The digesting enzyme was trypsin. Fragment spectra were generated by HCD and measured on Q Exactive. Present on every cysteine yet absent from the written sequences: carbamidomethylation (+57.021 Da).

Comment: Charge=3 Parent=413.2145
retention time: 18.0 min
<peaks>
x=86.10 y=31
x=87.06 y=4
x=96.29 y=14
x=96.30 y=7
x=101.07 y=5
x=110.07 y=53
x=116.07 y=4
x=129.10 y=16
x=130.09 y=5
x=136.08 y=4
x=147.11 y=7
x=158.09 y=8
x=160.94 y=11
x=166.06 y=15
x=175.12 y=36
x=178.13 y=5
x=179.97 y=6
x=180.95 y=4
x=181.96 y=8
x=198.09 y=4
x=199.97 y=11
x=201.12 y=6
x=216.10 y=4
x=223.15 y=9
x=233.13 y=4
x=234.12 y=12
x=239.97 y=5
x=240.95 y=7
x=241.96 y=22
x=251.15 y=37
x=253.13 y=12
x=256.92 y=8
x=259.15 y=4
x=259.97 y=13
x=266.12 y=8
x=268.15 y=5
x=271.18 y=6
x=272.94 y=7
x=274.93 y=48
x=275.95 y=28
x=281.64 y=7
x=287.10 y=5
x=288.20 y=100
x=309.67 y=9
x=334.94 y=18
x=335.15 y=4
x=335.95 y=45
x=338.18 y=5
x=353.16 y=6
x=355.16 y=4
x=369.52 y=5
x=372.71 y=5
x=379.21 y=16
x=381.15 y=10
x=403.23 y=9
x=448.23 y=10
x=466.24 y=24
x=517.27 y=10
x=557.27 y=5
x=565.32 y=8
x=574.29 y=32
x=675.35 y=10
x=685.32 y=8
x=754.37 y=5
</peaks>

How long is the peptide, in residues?
Number of residues: 11.

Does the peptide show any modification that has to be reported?
No, there is none to report.

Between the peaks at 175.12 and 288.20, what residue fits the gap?
gap=113.08; residue=leucine or isoleucine (L/I); residue mass=113.08

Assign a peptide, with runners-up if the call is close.
LHQSPTGNDIR (confident)

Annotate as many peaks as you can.
86.10 is immonium L/I, 87.06 is immonium N, 101.07 is immonium Q, 110.07 is immonium H, 158.09 is y1-NH3, 175.12 is y1, 198.09 is int QS-H2O, 216.10 is int QS, 223.15 is a2, 251.15 is b2, 266.12 is int HQ, 271.18 is y2-NH3, 287.10 is int GND, 288.20 is y2, 335.15 is int HQS-H2O, 338.18 is y6^2, 353.16 is int HQS, 379.21 is b3, 403.23 is y3, 448.23 is b4-H2O, 466.24 is b4, 517.27 is y4, 557.27 is y5-NH3, 574.29 is y5, 675.35 is y6